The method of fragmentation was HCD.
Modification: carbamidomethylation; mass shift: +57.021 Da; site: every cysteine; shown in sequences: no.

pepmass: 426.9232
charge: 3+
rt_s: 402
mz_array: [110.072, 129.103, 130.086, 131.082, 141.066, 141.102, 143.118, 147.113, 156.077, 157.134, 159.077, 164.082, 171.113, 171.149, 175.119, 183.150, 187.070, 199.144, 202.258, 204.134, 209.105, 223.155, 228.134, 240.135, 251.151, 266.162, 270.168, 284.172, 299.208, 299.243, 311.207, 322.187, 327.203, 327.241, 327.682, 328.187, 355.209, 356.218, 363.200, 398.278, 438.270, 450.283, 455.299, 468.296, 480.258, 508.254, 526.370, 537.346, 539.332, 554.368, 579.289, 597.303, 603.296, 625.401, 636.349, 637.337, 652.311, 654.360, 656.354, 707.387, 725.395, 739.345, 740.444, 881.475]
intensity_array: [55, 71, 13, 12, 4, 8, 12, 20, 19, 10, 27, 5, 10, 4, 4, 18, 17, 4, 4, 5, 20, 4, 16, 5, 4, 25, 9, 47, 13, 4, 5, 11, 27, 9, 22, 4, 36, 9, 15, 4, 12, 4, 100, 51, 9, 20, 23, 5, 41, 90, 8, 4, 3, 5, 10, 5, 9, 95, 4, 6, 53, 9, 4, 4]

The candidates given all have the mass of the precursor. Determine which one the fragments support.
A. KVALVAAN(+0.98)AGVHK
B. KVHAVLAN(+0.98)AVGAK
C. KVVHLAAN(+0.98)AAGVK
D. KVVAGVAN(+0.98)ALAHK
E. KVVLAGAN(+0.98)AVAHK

The peptide is KVVAGVAN(+0.98)ALAHK (D). b and y ions with a match: 3 for A, 1 for B, 2 for C, 16 for D and 4 for E.

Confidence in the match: 0.99
Peak assignments:
m/z 110.072: imm. H
m/z 129.103: y1-H2O
m/z 130.086: y1-NH3
m/z 143.118: VA-CO internal
m/z 147.113: y1
m/z 159.077: AN(+0.98)-CO internal
m/z 171.113: VA internal
m/z 171.149: VV-CO internal
m/z 187.070: AN(+0.98) internal
m/z 199.144: VV internal
m/z 209.105: AH internal
m/z 228.134: VAG internal
m/z 266.162: y2-H2O
m/z 270.168: y5²⁺
m/z 284.172: y2
m/z 299.243: a3
m/z 322.187: LAH internal
m/z 327.203: VVAG internal
m/z 327.241: b3
m/z 327.682: y6²⁺
m/z 355.209: y3
m/z 363.200: y7²⁺
m/z 398.278: b4
m/z 438.270: b5-NH3
m/z 450.283: y4-H2O
m/z 455.299: b5
m/z 468.296: y4
m/z 526.370: a6
m/z 537.346: b6-NH3
m/z 539.332: y5
m/z 554.368: b6
m/z 625.401: b7
m/z 637.337: y6-NH3
m/z 654.360: y6
m/z 725.395: y7
m/z 881.475: y9